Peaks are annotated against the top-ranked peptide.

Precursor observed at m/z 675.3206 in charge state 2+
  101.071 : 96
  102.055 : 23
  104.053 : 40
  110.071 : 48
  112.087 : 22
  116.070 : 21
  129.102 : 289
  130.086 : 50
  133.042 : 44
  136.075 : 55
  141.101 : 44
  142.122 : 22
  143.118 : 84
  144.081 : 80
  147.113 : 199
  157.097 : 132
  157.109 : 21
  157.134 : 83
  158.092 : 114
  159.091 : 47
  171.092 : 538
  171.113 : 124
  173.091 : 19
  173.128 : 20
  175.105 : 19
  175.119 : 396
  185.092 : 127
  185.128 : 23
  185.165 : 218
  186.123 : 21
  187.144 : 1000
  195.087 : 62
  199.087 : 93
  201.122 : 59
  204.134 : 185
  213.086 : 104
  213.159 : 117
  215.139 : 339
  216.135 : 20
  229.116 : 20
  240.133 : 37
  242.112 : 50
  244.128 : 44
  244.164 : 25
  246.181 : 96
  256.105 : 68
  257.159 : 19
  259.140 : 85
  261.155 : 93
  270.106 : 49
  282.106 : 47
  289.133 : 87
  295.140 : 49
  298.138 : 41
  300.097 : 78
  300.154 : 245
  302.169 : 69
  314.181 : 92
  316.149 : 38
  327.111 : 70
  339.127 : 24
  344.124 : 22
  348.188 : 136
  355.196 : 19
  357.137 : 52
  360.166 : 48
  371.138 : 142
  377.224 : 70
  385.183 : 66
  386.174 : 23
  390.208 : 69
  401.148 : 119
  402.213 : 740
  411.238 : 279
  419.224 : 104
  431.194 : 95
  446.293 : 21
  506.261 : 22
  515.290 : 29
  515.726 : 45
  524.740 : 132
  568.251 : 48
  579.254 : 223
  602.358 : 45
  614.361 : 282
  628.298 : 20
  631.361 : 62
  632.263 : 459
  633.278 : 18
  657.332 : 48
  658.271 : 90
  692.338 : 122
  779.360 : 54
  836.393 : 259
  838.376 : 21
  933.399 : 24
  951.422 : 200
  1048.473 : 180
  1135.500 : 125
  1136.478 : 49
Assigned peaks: 129.102 = y1-H2O, 130.086 = y1-NH3, 133.042 = imm. C(cam), 147.113 = y1, 186.123 = y2-H2O, 187.144 = a2, 204.134 = y2, 215.139 = b2, 244.128 = y3-NH3, 261.155 = y3, 270.106 = int PDG, 302.169 = b3, 348.188 = y4, 357.137 = int SPDG, 419.224 = y5, 524.740 = y11^2+, 568.251 = y12^2+, 579.254 = y6, 692.338 = y7, 836.393 = y9, 933.399 = y10-H2O, 951.422 = y10, 1048.473 = y11, 1135.500 = y12
Putative peptide: TISPDGSLC[+57.0215]ASGGK
Probability correct: 0.99
Modified residues: carbamidomethylation on C9
Formula: C54H92N16O22S
Theoretical neutral mass: 1348.6293 Da
Mass error: -1.9 ppm
Bond coverage: 11 of 13
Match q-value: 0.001
Measured neutral mass: 1348.627 Da
Peptide ends: one end was not made by the enzyme
Residues the ladder does not order: T1-I2, G6-S7

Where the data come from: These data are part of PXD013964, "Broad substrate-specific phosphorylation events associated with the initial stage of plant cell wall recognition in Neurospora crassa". organism=Neurospora crassa. Sample details: strain: FGSC 2489; genotype: wild type; medium: Vogel's salts, pre-grown on 2% sucrose; treatment: glucomannodextrins; dose: 2 mM; time: 2 minute. enzyme=trypsin. The instrument in this experiment was Q Exactive.